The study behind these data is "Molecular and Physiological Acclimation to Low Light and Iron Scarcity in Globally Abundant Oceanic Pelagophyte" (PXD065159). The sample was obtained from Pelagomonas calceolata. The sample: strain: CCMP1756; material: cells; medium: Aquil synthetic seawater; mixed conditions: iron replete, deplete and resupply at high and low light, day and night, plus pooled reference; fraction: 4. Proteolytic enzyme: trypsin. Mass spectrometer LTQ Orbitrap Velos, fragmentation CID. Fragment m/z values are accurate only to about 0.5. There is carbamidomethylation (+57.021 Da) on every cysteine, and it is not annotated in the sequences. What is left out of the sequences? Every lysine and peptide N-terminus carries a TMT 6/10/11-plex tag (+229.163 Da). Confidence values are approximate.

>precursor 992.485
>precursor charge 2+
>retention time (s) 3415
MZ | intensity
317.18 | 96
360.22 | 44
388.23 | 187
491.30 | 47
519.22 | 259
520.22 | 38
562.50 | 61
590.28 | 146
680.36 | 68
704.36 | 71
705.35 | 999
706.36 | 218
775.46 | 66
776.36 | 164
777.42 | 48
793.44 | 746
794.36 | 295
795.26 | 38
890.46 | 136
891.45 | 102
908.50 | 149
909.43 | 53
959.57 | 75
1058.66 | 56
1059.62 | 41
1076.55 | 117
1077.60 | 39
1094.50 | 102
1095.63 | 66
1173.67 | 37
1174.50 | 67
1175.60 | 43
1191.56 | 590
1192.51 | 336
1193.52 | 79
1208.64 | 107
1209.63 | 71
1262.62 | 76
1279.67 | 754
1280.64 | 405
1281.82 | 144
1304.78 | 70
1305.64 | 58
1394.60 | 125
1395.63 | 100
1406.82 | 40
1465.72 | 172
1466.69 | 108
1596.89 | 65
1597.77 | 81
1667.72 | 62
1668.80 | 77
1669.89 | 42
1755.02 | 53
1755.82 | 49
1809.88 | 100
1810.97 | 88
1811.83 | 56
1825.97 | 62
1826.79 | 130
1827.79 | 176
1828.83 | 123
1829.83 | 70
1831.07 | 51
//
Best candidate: SAMADANSVDLTQFER (confidence 99%)
Backbone bonds with an ion: 11 of 15 | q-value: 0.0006 | Neutral mass: 1982.955 Da
Annotation:
b1+: 317.18
a2+: 360.22
b2+: 388.23
a3+: 491.30
b3+: 519.22
b3+ iso1: 520.22
b4+: 590.28
y5+: 680.36
b5+: 705.35
b5+ iso1: 706.36
y6-H2O+: 775.46
b6+: 776.36
b6+ iso1: 777.42
y6+: 793.44
y6+ iso1: 794.36
b7+: 890.46
y7+: 908.50
y7+ iso1: 909.43
b8-H2O+: 959.57
b9-H2O+: 1058.66
b9+: 1076.55
y9+: 1094.50
y9+ iso1: 1095.63
b10-H2O+: 1173.67
b10-NH3+: 1174.50
b10-NH3+ iso1: 1175.60
b10+: 1191.56
b10+ iso1: 1192.51
y10+: 1208.64
y10+ iso1: 1209.63
y11-NH3+: 1262.62
y11+: 1279.67
y11+ iso1: 1280.64
b11+: 1304.78
b11+ iso1: 1305.64
y12+: 1394.60
y12+ iso1: 1395.63
y13+: 1465.72
y13+ iso1: 1466.69
y15+: 1667.72
y15+ iso1: 1668.80
b15+: 1809.88
b15+ iso1: 1810.97